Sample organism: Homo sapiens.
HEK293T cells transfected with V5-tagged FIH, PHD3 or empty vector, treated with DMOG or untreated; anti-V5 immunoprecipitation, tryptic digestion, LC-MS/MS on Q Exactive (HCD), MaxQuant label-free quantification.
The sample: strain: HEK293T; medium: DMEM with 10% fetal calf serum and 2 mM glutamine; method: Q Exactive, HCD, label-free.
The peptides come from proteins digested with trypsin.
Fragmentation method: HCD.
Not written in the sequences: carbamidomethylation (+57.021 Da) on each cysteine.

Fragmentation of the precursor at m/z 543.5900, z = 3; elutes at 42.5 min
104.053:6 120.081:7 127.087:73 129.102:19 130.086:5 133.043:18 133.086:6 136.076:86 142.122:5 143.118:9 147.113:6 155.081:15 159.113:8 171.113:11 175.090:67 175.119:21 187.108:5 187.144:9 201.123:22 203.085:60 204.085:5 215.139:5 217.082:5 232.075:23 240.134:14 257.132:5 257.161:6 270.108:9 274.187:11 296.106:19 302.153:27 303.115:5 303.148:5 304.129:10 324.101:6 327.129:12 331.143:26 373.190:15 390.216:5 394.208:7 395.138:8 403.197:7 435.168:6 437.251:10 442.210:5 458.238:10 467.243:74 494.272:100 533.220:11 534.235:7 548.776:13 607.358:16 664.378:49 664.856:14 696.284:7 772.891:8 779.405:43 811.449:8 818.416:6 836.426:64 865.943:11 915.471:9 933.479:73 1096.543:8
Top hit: AMVACYPGN[Deamidated]GLGYVR
Certainty: 0.99
Alternatives: none
Modifications: deamidation on N9; Formula: C71H109N19O21S2; Share of listed intensity explained: 80%; Bonds covered: 13 of 14; From protein: Prolyl hydroxylase EGLN2 (EGLN2, Q96KS0); Species: Homo sapiens; Neutral mass: 1627.748 Da; Residues whose order the peaks leave open: A1-M2
Fragment matches:
104.053 imm. M
127.087 int(PG-CO)
133.043 imm. C(cam)
136.076 imm. Y
143.118 int(VA-CO)
155.081 int(PG)
171.113 int(VA)
175.090 a2
175.119 y1
203.085 b2
232.075 int(AC)
257.161 y2-NH3
270.108 int(PGN[Deamidated])
274.187 y2
296.106 int(CY-CO)
302.153 b3
324.101 int(CY)
327.129 int(PGN[Deamidated]G)
331.143 int(VAC)
373.190 b4
395.138 int(ACY)
437.251 y3
467.243 y9^2
494.272 y4
533.220 b5
548.776 y10^2
607.358 y5
664.378 y6
696.284 b6
779.405 y7
836.426 y8
933.479 y9
1096.543 y10